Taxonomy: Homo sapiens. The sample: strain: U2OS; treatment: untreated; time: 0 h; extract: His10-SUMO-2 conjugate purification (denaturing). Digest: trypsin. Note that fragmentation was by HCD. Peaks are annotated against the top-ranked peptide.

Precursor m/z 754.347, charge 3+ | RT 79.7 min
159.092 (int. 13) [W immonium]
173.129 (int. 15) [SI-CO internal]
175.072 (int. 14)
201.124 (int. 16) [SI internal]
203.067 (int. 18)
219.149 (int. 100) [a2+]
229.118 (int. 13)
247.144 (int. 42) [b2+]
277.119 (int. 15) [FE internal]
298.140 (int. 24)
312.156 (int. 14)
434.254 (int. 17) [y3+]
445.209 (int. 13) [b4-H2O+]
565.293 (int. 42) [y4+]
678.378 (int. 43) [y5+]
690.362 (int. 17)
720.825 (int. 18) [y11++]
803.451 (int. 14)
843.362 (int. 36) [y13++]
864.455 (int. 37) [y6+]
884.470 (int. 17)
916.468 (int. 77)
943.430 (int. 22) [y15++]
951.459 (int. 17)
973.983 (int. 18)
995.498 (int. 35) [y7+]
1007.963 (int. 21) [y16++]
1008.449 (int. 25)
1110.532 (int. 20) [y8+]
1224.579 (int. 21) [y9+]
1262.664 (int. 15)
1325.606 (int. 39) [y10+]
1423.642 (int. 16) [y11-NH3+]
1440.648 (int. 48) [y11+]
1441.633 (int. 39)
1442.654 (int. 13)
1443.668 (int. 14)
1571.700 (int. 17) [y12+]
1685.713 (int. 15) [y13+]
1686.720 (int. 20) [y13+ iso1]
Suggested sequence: VFESINMDTNDMWLMMRK - high, 99%
Elemental formula: C97H153N25O29S4; Explained intensity: 66%; From protein: C1GALT1-specific chaperone 1 (C1GALT1C1, Q96EU7); Position in protein: 107-124; Order not shown by the fragments: V1-F2, S4-I5, M16-K18